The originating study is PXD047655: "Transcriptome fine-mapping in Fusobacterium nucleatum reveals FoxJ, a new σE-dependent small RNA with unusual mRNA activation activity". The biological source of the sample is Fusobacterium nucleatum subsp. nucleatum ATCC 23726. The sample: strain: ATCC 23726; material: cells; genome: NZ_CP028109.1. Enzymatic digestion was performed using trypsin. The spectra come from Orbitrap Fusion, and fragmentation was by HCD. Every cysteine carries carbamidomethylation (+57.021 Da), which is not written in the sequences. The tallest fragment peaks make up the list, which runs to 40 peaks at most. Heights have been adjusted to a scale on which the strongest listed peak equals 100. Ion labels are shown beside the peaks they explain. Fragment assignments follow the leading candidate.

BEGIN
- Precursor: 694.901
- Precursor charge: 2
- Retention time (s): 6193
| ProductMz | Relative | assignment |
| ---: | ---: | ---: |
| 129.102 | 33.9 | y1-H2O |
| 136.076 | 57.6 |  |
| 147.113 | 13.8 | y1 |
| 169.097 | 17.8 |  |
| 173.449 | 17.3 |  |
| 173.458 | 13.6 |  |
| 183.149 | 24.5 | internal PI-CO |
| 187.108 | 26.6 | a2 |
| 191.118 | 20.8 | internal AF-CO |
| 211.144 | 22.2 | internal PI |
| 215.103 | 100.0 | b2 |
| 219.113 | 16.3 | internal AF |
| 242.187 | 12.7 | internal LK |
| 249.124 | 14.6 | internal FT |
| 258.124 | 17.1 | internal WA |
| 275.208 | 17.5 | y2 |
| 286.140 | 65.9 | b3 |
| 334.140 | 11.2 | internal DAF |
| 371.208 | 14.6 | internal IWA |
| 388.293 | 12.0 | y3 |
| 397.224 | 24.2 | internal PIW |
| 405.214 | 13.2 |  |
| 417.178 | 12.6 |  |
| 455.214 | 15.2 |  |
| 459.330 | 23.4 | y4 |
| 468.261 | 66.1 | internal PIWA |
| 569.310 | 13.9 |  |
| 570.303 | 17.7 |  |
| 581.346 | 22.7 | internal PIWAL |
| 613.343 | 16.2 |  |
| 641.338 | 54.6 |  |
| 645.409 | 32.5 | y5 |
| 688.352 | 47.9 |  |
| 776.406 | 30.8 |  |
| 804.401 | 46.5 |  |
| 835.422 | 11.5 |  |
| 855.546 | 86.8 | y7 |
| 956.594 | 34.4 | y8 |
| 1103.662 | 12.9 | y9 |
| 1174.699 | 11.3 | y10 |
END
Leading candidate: VDAFTPIWALKK (very strong)
Molecular formula: C68H105N15O16 | Calculated mass: 1387.7864 Da | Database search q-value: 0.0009 | Protein match: Glutamate dehydrogenase (gluD, D5RE87) | Protein positions: 381-392 | Organism: Fusobacterium nucleatum | Precursor neutral mass: 1387.787 Da | Cleavage: one end was not made by the enzyme | Order taken from the database: V1-D2, P6-I7